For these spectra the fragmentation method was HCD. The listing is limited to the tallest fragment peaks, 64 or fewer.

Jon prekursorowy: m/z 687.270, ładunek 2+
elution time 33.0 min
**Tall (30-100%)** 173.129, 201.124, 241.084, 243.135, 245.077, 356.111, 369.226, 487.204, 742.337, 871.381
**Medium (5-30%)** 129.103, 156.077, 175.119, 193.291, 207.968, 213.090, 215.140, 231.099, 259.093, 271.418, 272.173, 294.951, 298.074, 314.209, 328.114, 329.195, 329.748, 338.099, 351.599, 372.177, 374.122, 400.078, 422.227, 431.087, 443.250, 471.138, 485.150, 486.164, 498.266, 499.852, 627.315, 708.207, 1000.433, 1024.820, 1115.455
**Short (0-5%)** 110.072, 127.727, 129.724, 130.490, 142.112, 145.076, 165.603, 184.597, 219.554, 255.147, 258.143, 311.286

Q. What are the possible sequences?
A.
1. EEDEEDEEPPR [0.90]

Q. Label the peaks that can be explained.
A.
369.226,y3
742.337,y6
356.111,b3-H2O
871.381,y7
245.077,int. ED
241.084,b2-H2O
1115.455,y9
374.122,b3
627.315,y5
175.119,y1
259.093,b2
231.099,a2
498.266,y4
272.173,y2
485.150,b4-H2O
1000.433,y8
255.147,y2-NH3

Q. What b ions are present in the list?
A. b2 and b3.

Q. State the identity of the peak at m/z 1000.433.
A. That's y8 at m/z 1000.433, in other words the last 8 residues (EEDEEPPR), charge 1+.

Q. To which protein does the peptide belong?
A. PWWP domain-containing DNA repair factor 3A (PWWP3A, Q2TAK8), residues 389 to 399.

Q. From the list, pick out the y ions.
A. y1, y2, y3, y4, y5, y6, y7, y8 and y9.